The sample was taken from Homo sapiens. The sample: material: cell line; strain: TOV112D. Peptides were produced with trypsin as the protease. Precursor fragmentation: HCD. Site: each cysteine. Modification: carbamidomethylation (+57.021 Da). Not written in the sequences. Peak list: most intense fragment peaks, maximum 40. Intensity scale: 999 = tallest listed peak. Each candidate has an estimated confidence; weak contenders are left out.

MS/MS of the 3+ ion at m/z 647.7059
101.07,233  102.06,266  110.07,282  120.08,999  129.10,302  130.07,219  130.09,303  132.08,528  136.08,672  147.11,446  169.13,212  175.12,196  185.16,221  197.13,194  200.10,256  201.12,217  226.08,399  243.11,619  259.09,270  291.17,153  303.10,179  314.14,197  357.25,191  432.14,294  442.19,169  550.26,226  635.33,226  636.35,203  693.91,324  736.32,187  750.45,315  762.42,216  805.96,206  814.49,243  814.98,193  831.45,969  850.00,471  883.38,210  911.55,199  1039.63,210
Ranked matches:
  NQAQISFIQDIGRLPLK, probability 0.99
Modifications: none | Molecular formula: C87H145N25O25 | Precursor error: +5.9 ppm | Backbone bonds with an ion: 8 of 16 | Protein's organism: Homo sapiens | Residues whose order the peaks leave open: N1-Q2, S6-I8, D10-L14, P15-L16
Fragment annotation: 101.07 -> imm. Q, 120.08 -> imm. F, 129.10 -> y1-H2O, 130.09 -> y1-NH3, 147.11 -> y1, 200.10 -> int(QA), 201.12 -> int(IS), 226.08 -> b2-NH3, 243.11 -> b2, 314.14 -> b3, 357.25 -> y3, 693.91 -> y12^2, 750.45 -> y13^2, 805.96 -> y14-NH3^2, 814.49 -> y14^2, 850.00 -> y15^2, 911.55 -> y8, 1039.63 -> y9